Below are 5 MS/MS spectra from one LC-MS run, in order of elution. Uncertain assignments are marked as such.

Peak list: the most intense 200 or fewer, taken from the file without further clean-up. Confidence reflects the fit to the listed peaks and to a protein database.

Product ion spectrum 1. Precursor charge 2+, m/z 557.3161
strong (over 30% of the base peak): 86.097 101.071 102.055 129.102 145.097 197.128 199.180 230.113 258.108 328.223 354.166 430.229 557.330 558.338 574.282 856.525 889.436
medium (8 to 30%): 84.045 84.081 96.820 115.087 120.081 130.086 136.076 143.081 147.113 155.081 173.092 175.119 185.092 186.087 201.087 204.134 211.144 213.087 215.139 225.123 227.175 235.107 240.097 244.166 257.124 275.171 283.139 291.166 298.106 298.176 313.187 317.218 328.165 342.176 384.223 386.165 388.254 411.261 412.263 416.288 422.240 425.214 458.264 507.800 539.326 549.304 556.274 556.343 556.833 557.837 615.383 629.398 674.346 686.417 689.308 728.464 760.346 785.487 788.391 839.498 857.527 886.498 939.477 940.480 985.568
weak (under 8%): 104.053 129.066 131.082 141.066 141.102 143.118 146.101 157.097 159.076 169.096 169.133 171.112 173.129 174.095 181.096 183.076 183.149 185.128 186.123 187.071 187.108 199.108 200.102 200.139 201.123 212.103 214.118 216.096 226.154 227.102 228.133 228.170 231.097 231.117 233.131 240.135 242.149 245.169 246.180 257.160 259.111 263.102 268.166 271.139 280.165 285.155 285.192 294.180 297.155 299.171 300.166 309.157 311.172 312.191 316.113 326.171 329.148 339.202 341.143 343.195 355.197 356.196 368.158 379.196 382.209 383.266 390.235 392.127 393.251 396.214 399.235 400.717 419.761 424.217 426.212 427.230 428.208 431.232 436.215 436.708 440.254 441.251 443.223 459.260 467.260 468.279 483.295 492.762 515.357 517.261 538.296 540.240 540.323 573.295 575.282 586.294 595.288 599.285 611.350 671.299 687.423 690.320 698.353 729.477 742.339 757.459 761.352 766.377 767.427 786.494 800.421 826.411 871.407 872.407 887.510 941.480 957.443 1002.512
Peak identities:
mz,ion
147.11,y1
246.18,y2
317.22,y3
416.29,y4
515.36,y5
629.40,y6
728.46,y7
856.53,y8
985.57,y9
129.07,b1
258.11,b2
386.17,b3
698.35,b6
129.10,y1-H2O
130.09,y1-NH3
228.17,y2-H2O
839.50,y8-NH3
240.10,b2-H2O
368.16,b3-H2O
101.07,a1
230.11,a2
313.19,internal VNV
342.18,internal QVN
384.22,internal NVVA
84.05,imm(E-H2O)
84.08,imm(K-NH3)
102.06,imm(E)
231.12,a2 isotope
259.11,b2 isotope
857.53,y8 isotope
Sequence: (cam)-AEQVNVVAVK, 0.85
Mods: carbamidomethylation on the N-terminus
Elemental formula: C48H84N14O16

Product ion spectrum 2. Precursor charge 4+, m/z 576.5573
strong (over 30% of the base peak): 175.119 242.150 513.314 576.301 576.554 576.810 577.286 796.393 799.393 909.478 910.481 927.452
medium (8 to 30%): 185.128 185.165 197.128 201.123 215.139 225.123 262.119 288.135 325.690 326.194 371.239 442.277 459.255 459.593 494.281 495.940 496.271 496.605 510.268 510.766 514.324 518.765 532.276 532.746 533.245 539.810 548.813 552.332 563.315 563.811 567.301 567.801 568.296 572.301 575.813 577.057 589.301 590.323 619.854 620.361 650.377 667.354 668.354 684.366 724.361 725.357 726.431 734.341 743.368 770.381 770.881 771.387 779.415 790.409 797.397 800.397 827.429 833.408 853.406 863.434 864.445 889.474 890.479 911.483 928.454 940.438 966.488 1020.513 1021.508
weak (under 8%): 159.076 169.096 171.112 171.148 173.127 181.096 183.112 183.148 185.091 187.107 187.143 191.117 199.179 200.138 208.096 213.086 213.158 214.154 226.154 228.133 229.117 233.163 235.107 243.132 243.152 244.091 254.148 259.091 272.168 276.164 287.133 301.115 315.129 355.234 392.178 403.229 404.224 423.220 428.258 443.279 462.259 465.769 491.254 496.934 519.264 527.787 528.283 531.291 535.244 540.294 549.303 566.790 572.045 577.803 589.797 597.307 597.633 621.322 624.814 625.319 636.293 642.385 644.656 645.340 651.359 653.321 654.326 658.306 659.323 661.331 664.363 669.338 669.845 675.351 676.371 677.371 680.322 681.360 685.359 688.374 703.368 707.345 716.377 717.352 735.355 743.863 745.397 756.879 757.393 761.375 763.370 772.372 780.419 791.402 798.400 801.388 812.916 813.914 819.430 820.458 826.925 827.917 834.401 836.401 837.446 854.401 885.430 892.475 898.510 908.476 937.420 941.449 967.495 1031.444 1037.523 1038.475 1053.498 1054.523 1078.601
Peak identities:
mz,ion
175.12,y1
371.24,y3
442.28,y4
513.31,y5
650.38,y6
325.69,y6²⁺
527.79,y10²⁺
563.32,y11²⁺
619.85,y12²⁺
688.37,y13²⁺
459.26,y13³⁺
540.29,y15³⁺
684.37,b6
799.39,b7
927.45,b8
589.30,b10²⁺
624.81,b11²⁺
770.38,b14²⁺
826.93,b15²⁺
597.31,b16³⁺
966.49,b18²⁺
644.66,b18³⁺
276.16,b5-H2O²⁺
659.32,b12-H2O²⁺
761.38,b14-H2O²⁺
572.05,parent-NH3⁴⁺
326.19,y6²⁺ isotope
443.28,y4 isotope
459.59,y13³⁺ isotope
528.28,y10²⁺ isotope
563.81,y11²⁺ isotope
572.30,parent-NH3⁴⁺ isotope
620.36,y12²⁺ isotope
625.32,b11²⁺ isotope
770.88,b14²⁺ isotope
771.39,b14²⁺ 2nd isotope
800.40,b7 isotope
827.43,b15²⁺ isotope
928.45,b8 isotope
Sequence: VRELADDQHLASFGIHAAPVR via the M+1 peak, 0.99
Mods: none
Elemental formula: C101H160N32O30

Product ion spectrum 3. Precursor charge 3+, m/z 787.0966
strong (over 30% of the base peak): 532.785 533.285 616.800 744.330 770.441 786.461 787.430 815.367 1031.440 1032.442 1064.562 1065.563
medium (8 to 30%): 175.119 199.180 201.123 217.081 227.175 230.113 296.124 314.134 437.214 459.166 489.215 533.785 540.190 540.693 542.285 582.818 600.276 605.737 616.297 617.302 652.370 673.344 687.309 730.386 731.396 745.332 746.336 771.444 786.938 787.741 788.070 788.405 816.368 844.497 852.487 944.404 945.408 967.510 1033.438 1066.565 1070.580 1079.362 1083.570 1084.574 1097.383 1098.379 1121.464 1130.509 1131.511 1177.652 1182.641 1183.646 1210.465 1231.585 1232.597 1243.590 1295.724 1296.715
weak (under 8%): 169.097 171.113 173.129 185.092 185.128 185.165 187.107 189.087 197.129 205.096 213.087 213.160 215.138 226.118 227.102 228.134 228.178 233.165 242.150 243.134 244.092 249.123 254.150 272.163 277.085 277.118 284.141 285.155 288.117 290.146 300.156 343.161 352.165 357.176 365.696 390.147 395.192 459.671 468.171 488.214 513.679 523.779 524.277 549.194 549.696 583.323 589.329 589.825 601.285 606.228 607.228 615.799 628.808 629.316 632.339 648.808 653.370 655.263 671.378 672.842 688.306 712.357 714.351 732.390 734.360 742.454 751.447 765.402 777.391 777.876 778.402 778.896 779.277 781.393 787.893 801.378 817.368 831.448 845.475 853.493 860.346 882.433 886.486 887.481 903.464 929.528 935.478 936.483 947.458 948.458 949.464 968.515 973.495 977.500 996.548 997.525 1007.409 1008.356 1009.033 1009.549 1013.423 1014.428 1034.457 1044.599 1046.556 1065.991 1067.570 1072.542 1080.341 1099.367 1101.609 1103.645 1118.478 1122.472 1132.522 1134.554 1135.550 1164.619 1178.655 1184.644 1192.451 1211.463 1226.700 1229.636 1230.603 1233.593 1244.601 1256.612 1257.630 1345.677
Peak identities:
mz,ion
652.37,y6
751.45,y7
852.49,y8
967.51,y9
1064.56,y10
532.79,y10²⁺
1177.65,y11
589.33,y11²⁺
1009.03,y19²⁺
671.38,b6
770.44,b7
996.55,b9
1083.57,b10
542.29,b10²⁺
1182.64,b11
1295.72,b12
1046.56,y10-H2O
523.78,y10-H2O²⁺
1164.62,b11-H2O
582.82,b11-H2O²⁺
296.12,internal PQ(deam)S-H2O
300.16,internal AEV
314.13,internal PQ(deam)S
524.28,y10-H2O²⁺ isotope
533.29,y10²⁺ isotope
533.79,y10²⁺ 2nd isotope
583.32,b11-H2O²⁺ isotope
589.83,y11²⁺ isotope
653.37,y6 isotope
771.44,b7 isotope
853.49,y8 isotope
968.52,y9 isotope
1065.56,y10 isotope
1066.57,y10 2nd isotope
1067.57,y10 3rd isotope
1084.57,b10 isotope
1178.66,y11 isotope
1183.65,b11 isotope
1184.64,b11 2nd isotope
Sequence: KLTQAEVPQ(deam)SVLPDTVFTASVK, 0.85
Mods: deamidation on Q9
Elemental formula: C106H175N25O35

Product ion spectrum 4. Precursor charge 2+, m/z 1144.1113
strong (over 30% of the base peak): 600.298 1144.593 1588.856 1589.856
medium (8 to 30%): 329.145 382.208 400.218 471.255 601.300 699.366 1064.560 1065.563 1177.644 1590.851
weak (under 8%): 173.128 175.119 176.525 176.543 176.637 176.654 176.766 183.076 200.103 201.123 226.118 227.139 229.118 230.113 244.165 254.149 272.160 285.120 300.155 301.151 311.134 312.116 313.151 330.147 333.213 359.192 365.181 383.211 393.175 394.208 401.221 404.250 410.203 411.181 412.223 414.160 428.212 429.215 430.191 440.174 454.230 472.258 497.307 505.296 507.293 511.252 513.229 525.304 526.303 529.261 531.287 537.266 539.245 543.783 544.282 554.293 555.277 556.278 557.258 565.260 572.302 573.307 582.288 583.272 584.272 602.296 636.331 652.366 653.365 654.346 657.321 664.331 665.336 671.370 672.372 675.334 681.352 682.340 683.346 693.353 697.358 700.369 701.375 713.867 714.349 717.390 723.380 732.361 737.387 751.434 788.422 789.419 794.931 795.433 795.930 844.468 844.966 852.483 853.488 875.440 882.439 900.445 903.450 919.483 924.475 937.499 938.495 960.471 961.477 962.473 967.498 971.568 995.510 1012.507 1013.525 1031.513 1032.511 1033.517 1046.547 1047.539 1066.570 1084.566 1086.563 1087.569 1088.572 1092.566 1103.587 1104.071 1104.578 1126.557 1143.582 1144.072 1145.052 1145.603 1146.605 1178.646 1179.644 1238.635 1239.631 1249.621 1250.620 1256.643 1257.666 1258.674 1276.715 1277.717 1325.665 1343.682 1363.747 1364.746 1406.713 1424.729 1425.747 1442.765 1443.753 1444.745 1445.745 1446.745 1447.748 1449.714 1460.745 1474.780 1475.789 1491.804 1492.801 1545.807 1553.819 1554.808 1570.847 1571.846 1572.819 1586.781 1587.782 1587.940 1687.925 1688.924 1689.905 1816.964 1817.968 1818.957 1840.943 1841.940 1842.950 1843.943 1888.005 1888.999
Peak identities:
mz,ion
333.21,y3
404.25,y4
505.30,y5
652.37,y6
751.43,y7
852.48,y8
1064.56,y10
1177.64,y11
1276.72,y12
1363.75,y13
1491.80,y14
1588.86,y15
794.93,y15²⁺
1687.93,y16
844.47,y16²⁺
1816.96,y17
1888.01,y18
272.16,b2
400.22,b3
471.26,b4
600.30,b5
699.37,b6
924.48,b8
1046.55,y10-H2O
1047.54,y10-NH3
1474.78,y14-NH3
1570.85,y15-H2O
254.15,b2-H2O
382.21,b3-H2O
454.23,b4-NH3
582.29,b5-H2O
583.27,b5-NH3
681.35,b6-H2O
682.34,b6-NH3
1092.57,b10-H2O
244.17,a2
572.30,a5
671.37,a6
173.13,internal TV-CO
200.10,internal QA
201.12,internal TV
226.12,internal PQ
229.12,internal EV
230.11,internal TQ
300.16,internal AEV
301.15,internal TQA
311.13,internal QAE-H2O
313.15,internal PQS
329.15,internal QAE
359.19,internal TASV
428.21,internal QAEV
430.19,internal TQAE
525.30,internal PQSVL
330.15,internal QAE isotope
383.21,b3-H2O isotope
401.22,b3 isotope
429.22,internal QAEV isotope
472.26,b4 isotope
526.30,internal PQSVL isotope
573.31,a5 isotope
584.27,b5-NH3 isotope
601.30,b5 isotope
653.37,y6 isotope
672.37,a6 isotope
683.35,b6-NH3 isotope
700.37,b6 isotope
701.38,b6 2nd isotope
795.43,y15²⁺ isotope
795.93,y15²⁺ 2nd isotope
844.97,y16²⁺ isotope
853.49,y8 isotope
1065.56,y10 isotope
1066.57,y10 2nd isotope
1178.65,y11 isotope
1179.64,y11 2nd isotope
1277.72,y12 isotope
1364.75,y13 isotope
1475.79,y14-NH3 isotope
1492.80,y14 isotope
1571.85,y15-H2O isotope
1589.86,y15 isotope
1590.85,y15 2nd isotope
1688.92,y16 isotope
1817.97,y17 isotope
1818.96,y17 2nd isotope
1889.00,y18 isotope
Sequence: (cam)-LTQAEVPQSVLPDTVFTASVK, 0.70

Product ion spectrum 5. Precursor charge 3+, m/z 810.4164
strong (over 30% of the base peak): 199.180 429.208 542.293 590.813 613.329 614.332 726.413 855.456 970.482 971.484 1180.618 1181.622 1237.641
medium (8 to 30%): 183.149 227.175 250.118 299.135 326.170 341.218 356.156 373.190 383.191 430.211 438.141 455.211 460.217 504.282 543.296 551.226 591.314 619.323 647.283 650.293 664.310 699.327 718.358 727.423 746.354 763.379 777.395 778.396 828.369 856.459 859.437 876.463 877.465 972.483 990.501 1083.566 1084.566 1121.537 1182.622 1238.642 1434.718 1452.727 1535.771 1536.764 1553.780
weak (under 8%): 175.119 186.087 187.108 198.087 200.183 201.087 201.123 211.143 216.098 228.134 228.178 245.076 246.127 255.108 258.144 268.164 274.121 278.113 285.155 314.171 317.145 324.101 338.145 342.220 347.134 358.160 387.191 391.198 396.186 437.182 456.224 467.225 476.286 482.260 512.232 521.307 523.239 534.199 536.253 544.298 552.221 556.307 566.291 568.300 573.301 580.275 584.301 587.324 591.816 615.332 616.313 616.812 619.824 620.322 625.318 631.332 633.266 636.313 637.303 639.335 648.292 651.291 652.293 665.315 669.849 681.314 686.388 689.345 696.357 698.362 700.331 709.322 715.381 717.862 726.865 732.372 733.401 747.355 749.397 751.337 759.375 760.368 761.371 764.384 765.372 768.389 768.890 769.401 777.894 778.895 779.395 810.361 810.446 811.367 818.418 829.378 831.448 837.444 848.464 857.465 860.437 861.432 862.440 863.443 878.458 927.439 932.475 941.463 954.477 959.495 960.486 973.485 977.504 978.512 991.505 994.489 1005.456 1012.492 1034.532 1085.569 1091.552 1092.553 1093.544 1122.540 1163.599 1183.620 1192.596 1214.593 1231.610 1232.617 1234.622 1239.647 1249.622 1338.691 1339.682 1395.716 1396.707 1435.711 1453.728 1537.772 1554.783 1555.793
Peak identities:
mz,ion
429.21,y4
542.29,y5
613.33,y6
726.41,y7
855.46,y8
970.48,y9
1083.57,y10
1180.62,y11
590.81,y11²⁺
1237.64,y12
619.32,y12²⁺
1338.69,y13
669.85,y13²⁺
1395.72,y14
698.36,y14²⁺
1452.73,y15
726.87,y15²⁺
1553.78,y16
227.18,b2
341.22,b3
504.28,b4
664.31,b5
777.40,b6
876.46,b7
977.50,b8
1034.53,b9
1091.55,b10
1192.60,b11
1249.62,b12
258.14,y2-NH3
837.44,y8-H2O
1163.60,y11-NH3
1434.72,y15-H2O
717.86,y15-H2O²⁺
718.36,y15-NH3²⁺
1535.77,y16-H2O
768.39,y16-H2O²⁺
818.42,y17-NH3²⁺
954.48,y19-H2O²⁺
647.28,b5-NH3
760.37,b6-NH3
859.44,b7-NH3
959.50,b8-H2O
960.49,b8-NH3
1231.61,b12-H2O
199.18,a2
476.29,a4
636.31,a5
749.40,a6
848.46,a7
183.15,internal PL-CO
186.09,internal GQ
198.09,internal TGG-H2O
201.12,internal VT
211.14,internal PL
216.10,internal TGG
228.13,internal IN
245.08,internal DE
246.13,internal C(cam)L-CO
250.12,internal NY-CO
268.16,internal GPL
274.12,internal C(cam)L
278.11,internal NY
314.17,internal ELA
317.15,internal TGGT
324.10,internal YC(cam)
326.17,internal PLD
358.16,internal LDE
373.19,internal C(cam)LV
383.19,internal GPLD
391.20,internal INY
396.19,internal IN(-nh3)GQ
437.18,internal YC(cam)L
438.14,internal NYC(cam)
455.21,internal PLDE
536.25,internal YC(cam)LV
551.23,internal INYC(cam)
568.30,internal PLDEL
639.34,internal PLDELA
200.18,a2 isotope
228.18,b2 isotope
342.22,b3 isotope
430.21,y4 isotope
543.30,y5 isotope
544.30,y5 2nd isotope
591.31,y11²⁺ isotope
591.82,y11²⁺ 2nd isotope
614.33,y6 isotope
615.33,y6 2nd isotope
619.82,y12²⁺ isotope
620.32,y12²⁺ 2nd isotope
648.29,b5-NH3 isotope
665.32,b5 isotope
761.37,b6-NH3 isotope
768.89,y16-H2O²⁺ isotope
778.40,b6 isotope
779.40,b6 2nd isotope
856.46,y8 isotope
857.47,y8 2nd isotope
860.44,b7-NH3 isotope
877.47,b7 isotope
971.48,y9 isotope
972.48,y9 2nd isotope
973.49,y9 3rd isotope
978.51,b8 isotope
1084.57,y10 isotope
1085.57,y10 2nd isotope
1092.55,b10 isotope
1181.62,y11 isotope
1182.62,y11 2nd isotope
1183.62,y11 3rd isotope
1232.62,b12-H2O isotope
1238.64,y12 isotope
1239.65,y12 2nd isotope
1435.71,y15-H2O isotope
1453.73,y15 isotope
1536.76,y16-H2O isotope
1537.77,y16-H2O 2nd isotope
1554.78,y16 isotope
1555.79,y16 2nd isotope
Sequence: LINYC(cam)LVTGGTGPLDELAIN(-nh3)GQK, 0.60 / LINYC(cam)LVTGGTGPLDELAINGQ(-nh3)K, 0.15

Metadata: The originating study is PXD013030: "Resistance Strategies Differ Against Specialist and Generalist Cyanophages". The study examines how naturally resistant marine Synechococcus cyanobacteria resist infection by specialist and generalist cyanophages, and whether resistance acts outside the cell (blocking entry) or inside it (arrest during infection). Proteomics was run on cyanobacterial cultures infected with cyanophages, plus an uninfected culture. Sample conditions: organism: Synechococcus; treatment: cyanophage infection. enzyme=trypsin. Acquired on Q Exactive with HCD.